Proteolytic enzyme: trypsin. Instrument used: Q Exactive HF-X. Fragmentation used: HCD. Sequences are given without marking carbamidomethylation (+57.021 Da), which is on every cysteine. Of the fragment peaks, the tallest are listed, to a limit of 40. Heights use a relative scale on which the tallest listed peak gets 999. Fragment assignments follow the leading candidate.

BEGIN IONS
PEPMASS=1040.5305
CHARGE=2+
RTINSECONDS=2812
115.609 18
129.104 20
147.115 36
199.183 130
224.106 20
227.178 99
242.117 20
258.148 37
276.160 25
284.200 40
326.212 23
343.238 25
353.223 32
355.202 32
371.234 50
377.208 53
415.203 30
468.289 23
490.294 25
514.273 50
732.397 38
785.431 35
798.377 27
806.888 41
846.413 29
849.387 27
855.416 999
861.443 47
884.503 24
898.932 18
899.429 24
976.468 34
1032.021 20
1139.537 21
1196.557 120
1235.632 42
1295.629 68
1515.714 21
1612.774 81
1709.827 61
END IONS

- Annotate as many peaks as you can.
  * 129.104 = y1-H2O
* 147.115 = y1
* 199.183 = a2
* 224.106 = GSP-H2O internal
* 227.178 = b2
* 242.117 = GSP internal
* 258.148 = y2-H2O
* 276.160 = y2
* 284.200 = b3
* 343.238 = a4
* 353.223 = b4-H2O
* 355.202 = IGSP internal
* 371.234 = b4
* 377.208 = y3
* 415.203 = PPGY internal
* 468.289 = b5
* 490.294 = y4
* 514.273 = PPGYV internal
* 732.397 = y7
* 785.431 = b8
* 798.377 = y15-NH3(2+)
* 806.888 = y15(2+)
* 846.413 = y16-H2O(2+)
* 855.416 = y16(2+)
* 861.443 = y8
* 884.503 = b9
* 898.932 = y17(2+)
* 899.429 = y17(2+) 13C
* 976.468 = y9
* 1032.021 = parent-NH3(2+)
* 1139.537 = y10
* 1196.557 = y11
* 1295.629 = y12
* 1515.714 = y14
* 1612.774 = y15
* 1709.827 = y16

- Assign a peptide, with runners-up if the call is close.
  LIGSPPGYVGYDEGGQLTEK - secure

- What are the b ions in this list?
  b2, b3, b4, b5, b8 and b9.

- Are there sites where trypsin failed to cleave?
  There are none.

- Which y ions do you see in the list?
  y1, y2, y3, y4, y7, y8, y9, y10, y11, y12, y14, y15, y16 and y17.

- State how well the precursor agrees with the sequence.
  Calculated m/z: 1040.5153; error: +14.6 ppm.